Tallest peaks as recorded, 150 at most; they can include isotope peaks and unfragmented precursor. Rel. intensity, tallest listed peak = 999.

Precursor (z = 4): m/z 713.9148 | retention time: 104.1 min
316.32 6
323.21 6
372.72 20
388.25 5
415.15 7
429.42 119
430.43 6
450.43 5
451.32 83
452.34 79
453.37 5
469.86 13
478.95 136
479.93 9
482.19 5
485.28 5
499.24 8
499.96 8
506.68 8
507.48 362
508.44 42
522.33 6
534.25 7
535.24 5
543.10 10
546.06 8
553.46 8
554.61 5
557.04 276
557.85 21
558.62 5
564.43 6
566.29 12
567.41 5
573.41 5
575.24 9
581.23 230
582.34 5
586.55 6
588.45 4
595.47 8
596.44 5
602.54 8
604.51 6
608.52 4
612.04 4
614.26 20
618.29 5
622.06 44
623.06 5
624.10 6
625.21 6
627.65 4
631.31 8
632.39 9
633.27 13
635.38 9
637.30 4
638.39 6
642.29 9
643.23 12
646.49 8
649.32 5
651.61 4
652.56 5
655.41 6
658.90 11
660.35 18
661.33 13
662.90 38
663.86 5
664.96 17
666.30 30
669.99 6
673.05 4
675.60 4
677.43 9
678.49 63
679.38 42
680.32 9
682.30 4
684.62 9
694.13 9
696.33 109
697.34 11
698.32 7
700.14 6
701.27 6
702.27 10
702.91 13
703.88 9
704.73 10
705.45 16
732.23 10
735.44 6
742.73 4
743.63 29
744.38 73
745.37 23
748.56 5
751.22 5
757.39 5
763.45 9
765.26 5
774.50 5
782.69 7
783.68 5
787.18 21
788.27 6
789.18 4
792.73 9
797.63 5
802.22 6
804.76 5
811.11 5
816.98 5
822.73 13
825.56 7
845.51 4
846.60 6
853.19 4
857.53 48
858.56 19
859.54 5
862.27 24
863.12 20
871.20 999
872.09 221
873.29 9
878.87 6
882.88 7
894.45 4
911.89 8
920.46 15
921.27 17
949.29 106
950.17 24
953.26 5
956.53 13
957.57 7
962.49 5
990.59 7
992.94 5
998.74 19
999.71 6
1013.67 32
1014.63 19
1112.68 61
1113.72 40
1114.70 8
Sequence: (tmtpro)-NDPLLVGVPASENPFK(tmtpro)DK(tmtpro)
Conf.: very strong, 99%
Theoretical neutral mass: 2851.6265 Da | Precursor mass error: +1.2 ppm | Matched intensity: 63% | Bonds covered: 9 of 17 | Species: Rattus norvegicus | Precursor neutral mass: 2851.630 Da | Residues the ladder does not order: N1-L4, P9-A10, E12-N13, P14-D17
Assignments: y1 (451.32), y5²⁺ (622.06), y7²⁺ (743.63), y8²⁺ (787.18), y10²⁺ (871.20), y10³⁺ (581.23), y12²⁺ (949.29), b4 (744.38), b4²⁺ (372.72), b5 (857.53), b5²⁺ (429.42), b6²⁺ (478.95), b7 (1013.67), b7²⁺ (507.48), b8 (1112.68), b8²⁺ (557.04), b4 isotope (745.37), b5 isotope (858.56), b7 isotope (1014.63), b8 isotope (1113.72)

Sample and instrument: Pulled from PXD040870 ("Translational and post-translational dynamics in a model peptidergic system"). The sample derives from Rattus norvegicus. The digestion used trypsin. Recorded with CID fragmentation (instrument: Orbitrap Fusion Lumos). Fragment masses are of low resolution, good to about 0.5 m/z.